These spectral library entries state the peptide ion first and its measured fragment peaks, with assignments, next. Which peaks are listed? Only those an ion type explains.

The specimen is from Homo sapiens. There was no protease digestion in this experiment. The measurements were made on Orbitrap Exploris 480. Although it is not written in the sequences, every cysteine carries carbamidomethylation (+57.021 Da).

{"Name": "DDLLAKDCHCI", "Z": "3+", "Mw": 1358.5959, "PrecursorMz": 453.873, "Mz": [110.072, 133.043, 157.134, 185.128, 199.181, 200.139, 201.123, 203.066, 227.176, 229.119, 231.061, 274.123, 292.133, 298.098, 316.152, 344.145, 408.165, 416.676, 429.192, 443.189, 452.195, 499.733, 508.737, 541.217, 565.278, 573.159, 589.224, 622.794, 704.250, 832.345, 903.383, 1016.459], "ab": [63, 114, 102, 65, 208, 70, 114, 437, 113, 41, 411, 54, 212, 44, 39, 90, 45, 236, 176, 123, 850, 84, 999, 35, 477, 42, 101, 84, 339, 231, 357, 48], "annotation": ["imm(H)", "imm(C(cam))", "int LA-CO", "int LA", "int LL-CO", "int AK", "int DL-CO", "a2", "int LL", "int DL", "b2", "y2-H2O", "y2", "int CH", "a3", "b3", "y6-NH3^2+", "y6^2+", "y3", "y7-H2O^2+", "y7^2+", "y8-H2O^2+", "y8^2+", "int KDCH", "y9^2+", "int DCHC", "y4", "y10^2+", "y5", "y6", "y7", "y8"]}
Match confidence: very high

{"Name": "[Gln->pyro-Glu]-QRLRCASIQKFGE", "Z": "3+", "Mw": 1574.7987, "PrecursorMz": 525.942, "Mz": [101.071, 102.055, 120.081, 130.050, 148.060, 187.071, 205.080, 352.151, 428.217, 480.239, 484.760, 519.938, 520.269, 548.788, 604.327, 612.836, 654.846, 677.366, 686.372, 714.875, 723.887, 751.365, 838.403, 951.491, 1079.548], "ab": [73, 125, 450, 96, 147, 58, 156, 97, 53, 51, 126, 145, 169, 392, 42, 999, 39, 96, 159, 56, 60, 36, 49, 34, 36], "annotation": ["imm(Q)", "imm(E)", "imm(F)", "y1-H2O", "y1", "y2-H2O", "y2", "y3", "b7^2+", "y4", "b8^2+", "p-H2O^3+", "p-NH3^3+", "b9^2+", "b10-NH3^2+", "b10^2+", "y11^2+", "b11-H2O^2+", "b11^2+", "b12^2+", "y12-H2O^2+", "b6-NH3", "b7-NH3", "b8-NH3", "b9-NH3"]}
Match confidence: very high